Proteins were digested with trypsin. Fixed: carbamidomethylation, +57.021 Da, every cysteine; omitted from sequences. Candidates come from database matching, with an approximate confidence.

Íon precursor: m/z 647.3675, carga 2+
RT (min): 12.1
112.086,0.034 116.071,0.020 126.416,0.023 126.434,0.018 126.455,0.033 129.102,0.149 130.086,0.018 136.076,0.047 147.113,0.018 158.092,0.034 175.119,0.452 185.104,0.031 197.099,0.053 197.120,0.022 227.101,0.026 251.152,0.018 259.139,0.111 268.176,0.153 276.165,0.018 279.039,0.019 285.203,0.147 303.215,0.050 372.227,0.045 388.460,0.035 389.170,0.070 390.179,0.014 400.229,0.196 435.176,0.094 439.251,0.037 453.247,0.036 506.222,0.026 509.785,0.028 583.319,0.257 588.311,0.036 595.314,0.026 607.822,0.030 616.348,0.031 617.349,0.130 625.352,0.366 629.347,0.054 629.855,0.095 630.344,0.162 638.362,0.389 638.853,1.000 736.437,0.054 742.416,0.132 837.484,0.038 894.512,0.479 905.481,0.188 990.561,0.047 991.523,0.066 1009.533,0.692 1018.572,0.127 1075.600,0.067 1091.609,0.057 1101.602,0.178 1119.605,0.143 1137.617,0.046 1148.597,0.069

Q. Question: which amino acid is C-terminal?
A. Arginine [R].

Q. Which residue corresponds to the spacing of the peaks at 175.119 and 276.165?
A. Delta = 101.046; match: threonine (T) (residue mass 101.048).

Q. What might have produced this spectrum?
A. KRDGTALYLTR, probability 99%

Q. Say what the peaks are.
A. 112.09: immonium R-NH3, 136.08: immonium Y, 158.09: y1-NH3, 175.12: y1, 259.14: y2-NH3, 268.18: b2-NH3, 276.17: y2, 285.20: b2, 372.23: y3-NH3, 400.23: b3, 439.25: y8-NH3++, 453.25: b8++, 509.79: b9++, 583.32: y10++, 629.35: b6, 638.36: precursor-H2O++, 638.85: precursor-NH3++, 736.44: y6, 742.42: b7, 837.48: y7, 894.51: y8, 905.48: b8, 991.52: y9-H2O, 1009.53: y9, 1018.57: b9, 1101.60: b10-H2O, 1119.61: b10, 1148.60: y10-NH3

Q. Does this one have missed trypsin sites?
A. Missed sites: 2, after K1 and R2.